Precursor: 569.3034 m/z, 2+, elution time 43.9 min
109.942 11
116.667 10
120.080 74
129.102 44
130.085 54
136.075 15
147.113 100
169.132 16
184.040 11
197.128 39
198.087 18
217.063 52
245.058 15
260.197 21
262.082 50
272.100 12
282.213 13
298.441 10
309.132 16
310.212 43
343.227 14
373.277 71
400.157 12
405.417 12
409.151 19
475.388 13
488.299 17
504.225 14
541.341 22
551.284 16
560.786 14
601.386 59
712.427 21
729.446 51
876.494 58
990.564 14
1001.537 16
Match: M(ox)NFQLDLIK (confidence 99%)
Modified residues: oxidation on M1
Chemical formula: C51H84N12O15S
Explained intensity: 60%
Cleavages seen: 8 of 8
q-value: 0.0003
Taxon: Bacillus subtilis
Matched peaks: imm. F (120.080) | y1-H2O (129.102) | y1-NH3 (130.085) | y1 (147.113) | b2-CH4SO (198.087) | b2-NH3 (245.058) | y2 (260.197) | b2 (262.082) | y3 (373.277) | b3 (409.151) | y4 (488.299) | prec-NH3(2+) (560.786) | y5 (601.386) | y6-NH3 (712.427) | y6 (729.446) | y8 (990.564)

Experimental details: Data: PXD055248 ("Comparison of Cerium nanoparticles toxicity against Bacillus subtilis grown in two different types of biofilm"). The sample originates from Bacillus subtilis. Conditions of this sample: strain: NCIB3610. The proteins had been digested by trypsin. MS used: Q Exactive.